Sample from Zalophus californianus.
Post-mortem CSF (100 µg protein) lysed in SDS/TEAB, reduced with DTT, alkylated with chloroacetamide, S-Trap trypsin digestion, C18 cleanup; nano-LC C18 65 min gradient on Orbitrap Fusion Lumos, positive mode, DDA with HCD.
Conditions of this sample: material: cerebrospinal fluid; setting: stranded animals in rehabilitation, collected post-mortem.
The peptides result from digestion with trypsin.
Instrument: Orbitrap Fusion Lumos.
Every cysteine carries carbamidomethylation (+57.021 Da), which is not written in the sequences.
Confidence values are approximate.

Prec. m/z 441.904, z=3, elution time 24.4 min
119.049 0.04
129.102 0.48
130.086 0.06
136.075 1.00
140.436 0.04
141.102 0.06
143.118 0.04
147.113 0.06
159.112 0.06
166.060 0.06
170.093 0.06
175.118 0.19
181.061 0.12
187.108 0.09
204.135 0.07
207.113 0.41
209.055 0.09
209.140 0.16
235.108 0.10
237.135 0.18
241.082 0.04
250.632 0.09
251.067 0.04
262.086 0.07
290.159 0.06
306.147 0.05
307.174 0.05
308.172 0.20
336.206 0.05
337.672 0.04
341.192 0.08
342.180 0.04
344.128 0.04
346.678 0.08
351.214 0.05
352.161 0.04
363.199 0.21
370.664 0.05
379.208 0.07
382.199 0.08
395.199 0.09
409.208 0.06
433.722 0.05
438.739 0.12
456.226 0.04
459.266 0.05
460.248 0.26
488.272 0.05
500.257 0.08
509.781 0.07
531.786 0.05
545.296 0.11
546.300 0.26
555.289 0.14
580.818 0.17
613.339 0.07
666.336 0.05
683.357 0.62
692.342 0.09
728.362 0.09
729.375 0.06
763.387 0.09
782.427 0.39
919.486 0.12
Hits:
1. YAAVHVHSNVAR, 99%
Molecular formula: C58H90N20O16 | Monoisotopic mass: 1322.6844 Da | Intensity explained: 56% | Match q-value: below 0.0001 | Residues whose order the peaks leave open: N9-A11
Marked peaks:
119.049 0.04 "unknown"
129.102 0.48 "unknown"
130.086 0.06 "unknown"
136.075 1.00 "immonium Y"
140.436 0.04 "unknown"
141.102 0.06 "unknown"
143.118 0.04 "unknown"
147.113 0.06 "unknown"
159.112 0.06 "unknown"
166.060 0.06 "unknown"
170.093 0.06 "unknown"
175.118 0.19 "y(1)"
181.061 0.12 "unknown"
187.108 0.09 "unknown"
204.135 0.07 "unknown"
207.113 0.41 "a(2)"
209.055 0.09 "unknown"
209.140 0.16 "internal VH-CO"
235.108 0.10 "b(2)"
237.135 0.18 "internal VH"
241.082 0.04 "unknown"
250.632 0.09 "unknown"
251.067 0.04 "unknown"
262.086 0.07 "unknown"
290.159 0.06 "unknown"
306.147 0.05 "b(3)"
307.174 0.05 "unknown"
308.172 0.20 "internal AVH"
336.206 0.05 "unknown"
337.672 0.04 "unknown"
341.192 0.08 "unknown"
342.180 0.04 "y(6)++"
344.128 0.04 "unknown"
346.678 0.08 "unknown"
351.214 0.05 "unknown"
352.161 0.04 "unknown"
363.199 0.21 "unknown"
370.664 0.05 "unknown"
379.208 0.07 "internal AAVH"
382.199 0.08 "unknown"
395.199 0.09 "unknown"
409.208 0.06 "unknown"
433.722 0.05 "unknown"
438.739 0.12 "unknown"
456.226 0.04 "unknown"
459.266 0.05 "y(4)"
460.248 0.26 "y(8)++"
488.272 0.05 "unknown"
500.257 0.08 "unknown"
509.781 0.07 "y(9)++"
531.786 0.05 "unknown"
545.296 0.11 "y(10)++"
546.300 0.26 "y(5)"
555.289 0.14 "unknown"
580.818 0.17 "y(11)++"
613.339 0.07 "unknown"
666.336 0.05 "y(6)-NH3"
683.357 0.62 "y(6)"
692.342 0.09 "unknown"
728.362 0.09 "unknown"
729.375 0.06 "unknown"
763.387 0.09 "unknown"
782.427 0.39 "y(7)"
919.486 0.12 "y(8)"